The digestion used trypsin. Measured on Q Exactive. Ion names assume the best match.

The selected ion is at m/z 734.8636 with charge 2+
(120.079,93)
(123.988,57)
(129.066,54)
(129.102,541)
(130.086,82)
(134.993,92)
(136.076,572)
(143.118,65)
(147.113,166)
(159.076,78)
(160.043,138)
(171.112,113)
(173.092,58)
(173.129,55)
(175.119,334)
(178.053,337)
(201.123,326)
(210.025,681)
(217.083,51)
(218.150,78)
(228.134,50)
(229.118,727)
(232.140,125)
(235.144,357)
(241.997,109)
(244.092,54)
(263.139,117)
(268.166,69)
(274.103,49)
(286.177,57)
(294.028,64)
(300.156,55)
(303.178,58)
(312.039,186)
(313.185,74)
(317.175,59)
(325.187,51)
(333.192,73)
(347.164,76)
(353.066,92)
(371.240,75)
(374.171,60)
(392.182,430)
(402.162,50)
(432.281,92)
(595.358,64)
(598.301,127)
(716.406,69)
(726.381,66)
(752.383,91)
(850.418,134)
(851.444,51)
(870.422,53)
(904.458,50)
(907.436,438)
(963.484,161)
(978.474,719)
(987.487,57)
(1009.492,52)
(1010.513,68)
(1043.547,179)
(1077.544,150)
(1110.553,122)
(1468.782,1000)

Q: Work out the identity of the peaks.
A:
147.113  y1+
218.150  y2+
432.281  y4+
850.418  y8+
907.436  y9+
978.474  y10+
1077.544  y11+
229.118  b2+
392.182  b3+
129.102  y1-H2O+
130.086  y1-NH3+
374.171  b3-H2O+
201.123  a2+
228.134  int VAG
244.092  int AGN[Deamidated]
268.166  int TLA-H2O
286.177  int TLA
136.076  Imm-Y

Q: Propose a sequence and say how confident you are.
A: VEYVAGN[Deamidated]STDTLAK, 0.95

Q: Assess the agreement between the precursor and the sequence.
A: The calculated m/z is 734.8619, so the error is +2.3 ppm.

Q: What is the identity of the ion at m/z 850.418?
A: Peak m/z 850.418 -> y8+: the last 8 residues (NSTDTLAK), charge 1+.